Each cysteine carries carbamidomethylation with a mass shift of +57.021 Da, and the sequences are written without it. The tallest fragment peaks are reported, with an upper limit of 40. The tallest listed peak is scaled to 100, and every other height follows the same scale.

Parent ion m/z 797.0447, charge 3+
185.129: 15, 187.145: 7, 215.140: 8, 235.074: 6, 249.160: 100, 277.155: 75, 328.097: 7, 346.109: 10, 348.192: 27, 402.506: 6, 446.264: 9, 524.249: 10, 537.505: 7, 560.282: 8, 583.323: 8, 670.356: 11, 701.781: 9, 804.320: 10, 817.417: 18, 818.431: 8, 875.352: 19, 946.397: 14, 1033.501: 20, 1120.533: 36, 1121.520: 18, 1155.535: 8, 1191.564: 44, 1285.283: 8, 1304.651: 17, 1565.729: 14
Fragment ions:
446.264  y(4)
583.323  y(5)
670.356  y(6)
817.417  y(7)
1033.501  y(9)
1120.533  y(10)
1191.564  y(11)
1304.651  y(12)
1565.729  y(14)
277.155  b(2)
348.192  b(3)
249.160  a(2)
185.129  internal-LA
187.145  internal-TL-28
215.140  internal-TL
235.074  internal-SM[Oxidation]
Peptide: YLALESM[Oxidation]CTLASSEFSHEAVK
Confidence: 0.99
PTMs: oxidation on M7
Monoisotopic mass: 2388.0977 Da
Precursor error: +6.1 ppm
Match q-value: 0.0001
Observed mass: 2388.112 Da
Order not shown by the fragments: Y1-L2, L4-M7, C8-T9, S13-E14, E18-K21

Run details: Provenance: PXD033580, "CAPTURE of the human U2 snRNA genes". The sample under study is from Homo sapiens. Recorded for this sample: strain: HEK293 stably expressing dCas9BAP and BirA; material: crosslinked chromatin; treatment: PSE guide RNA (G6); time: 24 h after guide transfection; extract: streptavidin pull-down of biotinylated dCas9. Peptides were produced with trypsin as the protease. MS/MS on Q Exactive, fragmentation by HCD.